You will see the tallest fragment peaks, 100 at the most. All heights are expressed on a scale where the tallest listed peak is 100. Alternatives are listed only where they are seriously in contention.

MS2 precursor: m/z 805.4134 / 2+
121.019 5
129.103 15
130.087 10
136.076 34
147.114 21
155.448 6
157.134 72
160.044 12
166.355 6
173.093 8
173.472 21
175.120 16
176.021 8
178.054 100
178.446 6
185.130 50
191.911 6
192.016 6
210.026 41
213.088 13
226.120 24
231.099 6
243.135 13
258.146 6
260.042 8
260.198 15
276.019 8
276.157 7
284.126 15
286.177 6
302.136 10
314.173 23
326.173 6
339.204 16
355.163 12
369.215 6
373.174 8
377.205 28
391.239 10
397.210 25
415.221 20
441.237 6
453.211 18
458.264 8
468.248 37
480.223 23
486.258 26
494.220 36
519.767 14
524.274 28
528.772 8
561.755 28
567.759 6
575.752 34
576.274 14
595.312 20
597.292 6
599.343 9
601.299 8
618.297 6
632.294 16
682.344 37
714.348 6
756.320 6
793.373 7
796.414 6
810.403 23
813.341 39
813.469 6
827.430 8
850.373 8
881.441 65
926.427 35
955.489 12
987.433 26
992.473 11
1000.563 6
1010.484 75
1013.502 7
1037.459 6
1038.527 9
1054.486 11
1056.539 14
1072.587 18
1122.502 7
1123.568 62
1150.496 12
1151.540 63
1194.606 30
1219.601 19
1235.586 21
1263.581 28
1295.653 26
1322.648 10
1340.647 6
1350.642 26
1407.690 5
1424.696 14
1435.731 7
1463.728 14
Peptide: IRGEEELQTYMLK, probability 0.90
Mass error: -3.7 ppm
Matched intensity: 16%
Bond coverage: 8 of 12
Source protein: DNA-directed RNA polymerase subunit beta' (rpoC, Q1Q127)
Protein's organism: Kuenenia stuttgartiensis
Marked peaks:
147.114,y1
260.198,y2
391.239,y3
1340.647,y11
714.348,b6
827.430,b7
955.489,b8
1056.539,b9
528.772,b9 2+
1219.601,b10
1350.642,b11
1463.728,b12
129.103,y1-H2O
130.087,y1-NH3
1322.648,y11-H2O
810.403,b7-NH3
1038.527,b9-H2O
519.767,b9-H2O 2+
601.299,b10-H2O 2+
1435.731,a12
796.414,precursor-H2O 2+
136.076,imm(Y)
Probably mixed in: AIETALEAQSAFTEK (2+), giving b2 185.130, y2 276.157, b3 314.173, y3 377.205, b4 415.221, b5 486.258, y4 524.274, y5 595.312, b6 599.343, y6 682.344, y8 881.441, y9 1010.484, y10 1123.568, y11 1194.606, y12 1295.653, y13 1424.696

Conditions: Species: Candidatus Kuenenia stuttgartensis. Experimental condition: run type: fraction series; strain: CSTR1; material: cell extract; extract: size exclusion fraction F3 (0.5 mL); fraction: F3. Cleavage enzyme: trypsin. Tandem mass spectra were obtained on Orbitrap Fusion by means of HCD fragmentation.